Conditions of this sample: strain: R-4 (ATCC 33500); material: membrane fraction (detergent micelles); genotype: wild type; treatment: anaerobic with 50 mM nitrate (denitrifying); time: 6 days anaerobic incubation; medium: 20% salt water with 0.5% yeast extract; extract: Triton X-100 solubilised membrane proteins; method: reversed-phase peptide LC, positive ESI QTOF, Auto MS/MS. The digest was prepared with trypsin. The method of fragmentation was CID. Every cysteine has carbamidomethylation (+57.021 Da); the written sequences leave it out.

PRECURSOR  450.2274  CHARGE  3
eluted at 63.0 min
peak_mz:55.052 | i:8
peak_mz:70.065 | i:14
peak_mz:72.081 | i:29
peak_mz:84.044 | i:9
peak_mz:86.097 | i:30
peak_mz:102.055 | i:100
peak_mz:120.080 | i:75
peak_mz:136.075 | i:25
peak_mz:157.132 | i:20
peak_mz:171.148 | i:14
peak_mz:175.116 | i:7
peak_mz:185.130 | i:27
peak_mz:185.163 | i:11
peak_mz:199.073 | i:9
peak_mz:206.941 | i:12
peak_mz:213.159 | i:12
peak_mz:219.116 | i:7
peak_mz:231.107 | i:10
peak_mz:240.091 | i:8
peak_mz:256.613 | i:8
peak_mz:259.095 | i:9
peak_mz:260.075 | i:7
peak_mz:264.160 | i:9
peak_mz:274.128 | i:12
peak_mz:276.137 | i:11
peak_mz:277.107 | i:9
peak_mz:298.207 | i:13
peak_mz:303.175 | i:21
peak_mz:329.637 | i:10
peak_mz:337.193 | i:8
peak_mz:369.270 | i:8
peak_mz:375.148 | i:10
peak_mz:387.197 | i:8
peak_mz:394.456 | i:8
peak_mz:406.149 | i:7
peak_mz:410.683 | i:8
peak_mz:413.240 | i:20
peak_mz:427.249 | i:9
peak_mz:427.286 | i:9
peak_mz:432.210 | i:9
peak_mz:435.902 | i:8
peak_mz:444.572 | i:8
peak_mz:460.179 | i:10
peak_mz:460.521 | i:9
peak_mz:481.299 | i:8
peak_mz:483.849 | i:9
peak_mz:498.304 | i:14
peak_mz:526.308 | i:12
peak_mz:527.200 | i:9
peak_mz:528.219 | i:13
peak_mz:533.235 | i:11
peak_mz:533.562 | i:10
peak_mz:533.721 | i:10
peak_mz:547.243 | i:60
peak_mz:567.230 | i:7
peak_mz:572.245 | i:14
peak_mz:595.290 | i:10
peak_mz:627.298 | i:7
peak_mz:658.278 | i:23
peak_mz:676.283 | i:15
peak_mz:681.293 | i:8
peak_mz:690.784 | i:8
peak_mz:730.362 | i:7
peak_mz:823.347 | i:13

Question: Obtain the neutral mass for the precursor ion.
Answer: 1347.660 Da. Working: subtract the proton mass 1.00728 from the m/z, then multiply by 3.

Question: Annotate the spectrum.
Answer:
| m/z | ion |
|---|---|
| 175.116 | y1 +R |
| 303.175 | y2 +Q |
| 432.210 | y3 +E |
| 547.243 | y4 +D |
| 274.128 | y4 2+ |
| 676.283 | y5 +E |
| 823.347 | y6 +F |
| 185.130 | b2 +IA |
| 298.207 | b3 +L |
| 526.308 | b5 +VE |
| 658.278 | y5-H2O |
| 329.637 | y5-H2O 2+ |
| 157.132 | a2 |
| 72.081 | immonium V |
| 84.044 | immonium E-H2O |
| 86.097 | immonium L/I |
| 102.055 | immonium E |
| 120.080 | immonium F |

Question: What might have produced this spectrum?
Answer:
1. IALVEFEDEQR, almost certain, 99%

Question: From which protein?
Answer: Large ribosomal subunit protein uL2 (rpl2P, I3R7Q6), residues 56 to 66.